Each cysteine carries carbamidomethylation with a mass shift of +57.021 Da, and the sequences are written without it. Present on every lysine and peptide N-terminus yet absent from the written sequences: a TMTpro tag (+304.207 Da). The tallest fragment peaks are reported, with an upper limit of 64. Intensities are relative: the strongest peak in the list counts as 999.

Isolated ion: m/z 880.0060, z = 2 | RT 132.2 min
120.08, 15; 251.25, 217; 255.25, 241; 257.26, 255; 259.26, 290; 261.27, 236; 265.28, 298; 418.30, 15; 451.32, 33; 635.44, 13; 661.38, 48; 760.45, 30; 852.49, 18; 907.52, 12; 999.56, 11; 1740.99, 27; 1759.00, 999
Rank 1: LQDVFGCAIK
Probability correct: 90%
Backbone bonds with an ion: 6 of 9; Protein: Arginine--tRNA ligase, cytoplasmic (RARS1, P37880)
Fragment annotation: 451.32 is y1, 635.44 is y3, 852.49 is y5, 999.56 is y6, 418.30 is b1, 661.38 is b3, 760.45 is b4, 907.52 is b5, 1759.00 is p, 120.08 is imm F

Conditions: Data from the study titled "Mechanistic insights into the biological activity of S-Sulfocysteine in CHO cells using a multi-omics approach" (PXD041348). Taxon: Cricetulus griseus. Recorded for this sample: run type: fraction series; strain: CHO-K1 GS; material: cells; extract: tryptic peptides, high pH reversed-phase fraction; fraction: fraction 4. enzyme=trypsin. Acquired on timsTOF Pro.